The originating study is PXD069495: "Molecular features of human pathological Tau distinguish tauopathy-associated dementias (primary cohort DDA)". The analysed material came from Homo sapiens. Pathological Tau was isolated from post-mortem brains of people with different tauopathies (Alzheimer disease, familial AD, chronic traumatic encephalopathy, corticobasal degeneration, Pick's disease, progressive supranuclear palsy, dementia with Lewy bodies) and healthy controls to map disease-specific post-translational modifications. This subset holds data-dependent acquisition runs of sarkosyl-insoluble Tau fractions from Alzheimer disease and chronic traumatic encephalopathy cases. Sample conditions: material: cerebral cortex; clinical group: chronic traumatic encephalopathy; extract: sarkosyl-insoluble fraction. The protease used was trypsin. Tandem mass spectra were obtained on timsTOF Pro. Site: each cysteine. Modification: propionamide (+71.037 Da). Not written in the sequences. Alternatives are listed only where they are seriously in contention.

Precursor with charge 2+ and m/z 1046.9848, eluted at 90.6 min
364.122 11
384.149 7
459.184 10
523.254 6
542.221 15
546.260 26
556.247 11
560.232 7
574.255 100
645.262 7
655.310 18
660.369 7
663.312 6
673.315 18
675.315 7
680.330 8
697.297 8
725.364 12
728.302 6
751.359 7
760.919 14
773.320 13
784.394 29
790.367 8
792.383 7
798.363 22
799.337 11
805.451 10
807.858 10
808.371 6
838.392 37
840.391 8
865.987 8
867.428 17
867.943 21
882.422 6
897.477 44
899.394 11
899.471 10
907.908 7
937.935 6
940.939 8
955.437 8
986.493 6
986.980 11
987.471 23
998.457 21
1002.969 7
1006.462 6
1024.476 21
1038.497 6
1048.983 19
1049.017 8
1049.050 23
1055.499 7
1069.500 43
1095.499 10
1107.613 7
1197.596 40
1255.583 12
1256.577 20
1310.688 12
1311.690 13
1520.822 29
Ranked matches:
  AEPPQCTSLAWSADGQTLF, 0.90
Modifications: only the fixed ones
Matched intensity: 18%
Cleavages seen: 7 of 18
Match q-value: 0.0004
From protein: Small ribosomal subunit protein RACK1 (RACK1, P63244)
Neutral mass: 2091.955 Da
Cleavage: one end was not made by the enzyme
Assigned peaks: {"b5": 523.254, "y6": 680.330, "b6": 697.297, "y7": 751.359, "y8": 838.392, "b9": 998.457, "y9-18": 1006.462, "y9": 1024.476, "b10": 1069.500, "y10": 1095.499, "b11": 1255.583}